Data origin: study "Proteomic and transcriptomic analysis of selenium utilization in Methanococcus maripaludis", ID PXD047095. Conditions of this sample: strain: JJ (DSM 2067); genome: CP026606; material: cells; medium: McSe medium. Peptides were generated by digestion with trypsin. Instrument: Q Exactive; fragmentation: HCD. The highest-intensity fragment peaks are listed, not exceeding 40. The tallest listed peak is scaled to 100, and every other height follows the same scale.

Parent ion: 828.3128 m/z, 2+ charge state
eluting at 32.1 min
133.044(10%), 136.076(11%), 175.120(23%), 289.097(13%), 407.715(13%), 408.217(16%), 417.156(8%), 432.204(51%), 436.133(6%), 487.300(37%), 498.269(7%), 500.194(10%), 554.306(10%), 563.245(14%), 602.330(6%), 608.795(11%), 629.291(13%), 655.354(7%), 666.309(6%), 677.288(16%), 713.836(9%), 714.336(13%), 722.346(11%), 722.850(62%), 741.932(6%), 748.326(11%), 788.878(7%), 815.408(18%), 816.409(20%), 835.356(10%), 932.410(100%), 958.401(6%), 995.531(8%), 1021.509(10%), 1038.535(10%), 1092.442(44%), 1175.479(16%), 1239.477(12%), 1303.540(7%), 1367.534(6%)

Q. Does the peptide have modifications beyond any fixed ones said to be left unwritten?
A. Yes, report carbamidomethylation on C3, oxidation on M6, carbamidomethylation on C7 and carbamidomethylation on C14.

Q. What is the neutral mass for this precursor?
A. Neutral mass: 1654.611 Da; formula: (m/z − 1.00728) × 2.

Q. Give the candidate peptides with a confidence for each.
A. AGC(+57.02)GAM(+15.99)C(+57.02)PSANMPC(+57.02)R, 0.90

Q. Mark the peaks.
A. 133.044 imm. C(cam); 175.120 y1+; 289.097 b3+; 417.156 b5+; 432.204 y3+; 436.133 internal C(+57.02)GAM(+15.99); 500.194 b6-CH4SO+; 563.245 y4+; 677.288 y5+; 748.326 y6+; 835.356 y7+; 932.410 y8+; 1092.442 y9+; 1175.479 y10-CH4SO+; 1239.477 y10+; 1303.540 y12-CH4SO+; 1367.534 y12+